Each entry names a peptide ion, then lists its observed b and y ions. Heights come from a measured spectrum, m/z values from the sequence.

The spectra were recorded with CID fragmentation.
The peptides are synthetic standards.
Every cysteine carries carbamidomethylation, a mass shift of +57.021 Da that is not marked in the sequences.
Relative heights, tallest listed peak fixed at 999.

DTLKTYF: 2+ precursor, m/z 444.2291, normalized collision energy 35
166.086/779 [y1]
217.082/450 [b2]
229.634/40 [b4++]
280.158/10 [b5++]
329.150/80 [y2]
330.166/180 [b3]
336.192/50 [y5++]
361.690/180 [b6++]
386.716/50 [y6++]
430.197/210 [y3]
458.261/20 [b4]
558.292/450 [y4]
559.309/200 [b5]
671.376/999 [y5]
722.372/979 [b6]

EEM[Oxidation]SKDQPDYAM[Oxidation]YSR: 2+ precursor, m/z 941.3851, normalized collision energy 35
572.250/91 [y4]
643.287/91 [y5]
655.764/45 [b11++]
736.282/272 [b6]
738.825/91 [y12++]
806.350/681 [y6]
812.343/272 [y13++]
864.340/272 [b7]
876.864/91 [y14++]
1018.430/999 [y8]
1076.420/272 [b9]
1146.488/409 [y9]
1239.483/91 [b10]
1261.515/545 [y10]
1476.642/91 [y12]

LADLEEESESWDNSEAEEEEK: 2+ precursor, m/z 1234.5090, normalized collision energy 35
405.198/60 [y3]
413.239/20 [b4]
534.241/190 [y4]
542.282/60 [b5]
663.283/160 [y5]
671.325/80 [b6]
734.320/350 [y6]
800.367/180 [b7]
863.363/200 [y7]
887.399/90 [b8]
950.395/340 [y8]
1016.442/270 [b9]
1028.393/20 [y17++]
1064.438/410 [y9]
1103.474/190 [b10]
1142.448/30 [y19++]
1177.967/20 [y20++]
1179.465/859 [y10]
1289.553/130 [b11]
1365.544/519 [y11]
1404.580/190 [b12]
1452.576/999 [y12]
1518.623/90 [b13]
1581.619/240 [y13]
1605.655/60 [b14]
1668.651/370 [y14]
1734.698/110 [b15]
1797.693/130 [y15]
1805.735/80 [b16]
1926.736/130 [y16]
1934.777/100 [b17]